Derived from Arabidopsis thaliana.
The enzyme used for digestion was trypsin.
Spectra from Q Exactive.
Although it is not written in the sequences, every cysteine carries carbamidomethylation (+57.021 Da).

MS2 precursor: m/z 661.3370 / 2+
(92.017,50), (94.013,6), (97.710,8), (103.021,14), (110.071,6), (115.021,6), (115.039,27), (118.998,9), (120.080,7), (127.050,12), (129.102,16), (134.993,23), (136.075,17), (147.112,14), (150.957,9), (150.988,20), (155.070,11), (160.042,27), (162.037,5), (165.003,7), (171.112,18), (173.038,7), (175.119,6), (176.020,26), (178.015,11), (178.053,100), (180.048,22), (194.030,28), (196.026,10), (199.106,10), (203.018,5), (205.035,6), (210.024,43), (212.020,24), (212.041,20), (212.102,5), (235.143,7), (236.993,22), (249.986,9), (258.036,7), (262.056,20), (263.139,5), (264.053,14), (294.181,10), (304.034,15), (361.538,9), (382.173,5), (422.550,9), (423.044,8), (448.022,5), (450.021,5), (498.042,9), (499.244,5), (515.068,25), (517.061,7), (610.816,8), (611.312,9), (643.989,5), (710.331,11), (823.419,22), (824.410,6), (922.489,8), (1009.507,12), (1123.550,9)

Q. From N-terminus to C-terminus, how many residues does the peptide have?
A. The peptide is 12 residues long.

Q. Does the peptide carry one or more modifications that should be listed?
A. No.

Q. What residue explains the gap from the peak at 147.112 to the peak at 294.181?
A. The peaks are 147.069 apart, matching phenylalanine (F) with residue mass 147.068.

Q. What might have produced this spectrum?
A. TPNSVLSEEAFK - 0.99

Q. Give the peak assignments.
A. 120.080 [imm F] | 129.102 [y1-H2O] | 147.112 [y1] | 171.112 [a2] | 199.106 [b2] | 294.181 [y2] | 382.173 [b4-H2O] | 499.244 [b5] | 610.816 [y11++] | 611.312 [y11++ isotope] | 710.331 [y6] | 823.419 [y7] | 922.489 [y8] | 1009.507 [y9] | 1123.550 [y10]

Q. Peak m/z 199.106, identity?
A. The identity of the m/z 199.106 peak is b2: the first 2 residues (TP), charge 1+.

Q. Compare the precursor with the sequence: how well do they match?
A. From the calculated m/z, 661.3353, an error of +2.5 ppm follows.

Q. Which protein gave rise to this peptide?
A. DEAD-box ATP-dependent RNA helicase 3, chloroplastic (RH3, Q8L7S8), residues 64 to 75 (not unique: other genes encoding it, 2).

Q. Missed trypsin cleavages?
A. Missed sites: 0.